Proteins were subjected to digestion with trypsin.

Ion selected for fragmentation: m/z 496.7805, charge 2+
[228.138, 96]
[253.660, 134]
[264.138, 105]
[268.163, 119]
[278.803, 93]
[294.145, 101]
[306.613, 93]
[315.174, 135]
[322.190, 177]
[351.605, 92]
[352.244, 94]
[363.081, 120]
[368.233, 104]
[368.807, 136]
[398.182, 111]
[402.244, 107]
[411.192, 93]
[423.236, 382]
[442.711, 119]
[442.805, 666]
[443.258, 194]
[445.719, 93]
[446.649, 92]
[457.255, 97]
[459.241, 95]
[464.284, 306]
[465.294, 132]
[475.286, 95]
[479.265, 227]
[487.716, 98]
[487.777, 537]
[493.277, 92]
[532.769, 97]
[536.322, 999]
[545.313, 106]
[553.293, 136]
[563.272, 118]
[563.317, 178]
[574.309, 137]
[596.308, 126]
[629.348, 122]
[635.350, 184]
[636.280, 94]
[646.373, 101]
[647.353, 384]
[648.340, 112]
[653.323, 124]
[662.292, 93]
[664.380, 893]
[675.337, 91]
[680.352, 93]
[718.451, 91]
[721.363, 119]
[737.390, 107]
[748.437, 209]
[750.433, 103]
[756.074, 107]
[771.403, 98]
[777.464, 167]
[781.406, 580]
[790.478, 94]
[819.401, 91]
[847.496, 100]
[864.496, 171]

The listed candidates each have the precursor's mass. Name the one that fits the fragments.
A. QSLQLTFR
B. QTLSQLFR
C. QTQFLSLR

A (QSLQLTFR).

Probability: 99%
Assignments:
mz,ion
536.322,y4+
664.380,y5+
487.777,parent-H2O++
647.353,y5-NH3+
423.236,y3+
322.190,y2+
864.496,y7+
777.464,y6+
646.373,y5-H2O+